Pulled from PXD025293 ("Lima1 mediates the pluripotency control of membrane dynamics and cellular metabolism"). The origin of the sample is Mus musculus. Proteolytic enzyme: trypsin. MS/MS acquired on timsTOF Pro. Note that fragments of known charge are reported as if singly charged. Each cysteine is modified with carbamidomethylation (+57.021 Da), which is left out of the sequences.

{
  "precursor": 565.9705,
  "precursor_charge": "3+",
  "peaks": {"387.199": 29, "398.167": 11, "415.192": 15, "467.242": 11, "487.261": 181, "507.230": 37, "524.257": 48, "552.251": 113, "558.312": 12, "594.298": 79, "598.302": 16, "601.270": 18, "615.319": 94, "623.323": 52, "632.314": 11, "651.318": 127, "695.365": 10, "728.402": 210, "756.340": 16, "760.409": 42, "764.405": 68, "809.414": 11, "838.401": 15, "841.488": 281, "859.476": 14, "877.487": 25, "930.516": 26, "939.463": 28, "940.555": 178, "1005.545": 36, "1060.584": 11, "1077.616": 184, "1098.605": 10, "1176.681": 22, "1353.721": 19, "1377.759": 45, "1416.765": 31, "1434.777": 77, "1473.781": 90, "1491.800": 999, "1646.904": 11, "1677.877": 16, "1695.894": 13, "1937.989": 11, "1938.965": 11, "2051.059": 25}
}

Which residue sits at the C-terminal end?
R = arginine.

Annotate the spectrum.
y14 1491.800, y7 841.488, y6 728.402, y9 1077.616, y4 487.261, y8 940.555, y5 615.319, y14-18 1473.781, y13 1434.777, y12 1377.759, y13-18 1416.765, y10 1176.681, b7-18 601.270, b8 756.340, prec 1695.894, y9-17 1060.584

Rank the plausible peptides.
1) GFGGSNVHVILQPNTR - 99%

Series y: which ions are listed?
y4, y5, y6, y7, y8, y9, y10, y12, y13 and y14.

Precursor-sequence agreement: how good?
theoretical_mz=565.9690; error=+2.6 ppm.

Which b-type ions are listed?
b8.

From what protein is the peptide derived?
Fatty acid synthase (Fasn, P19096), residues 394 to 409.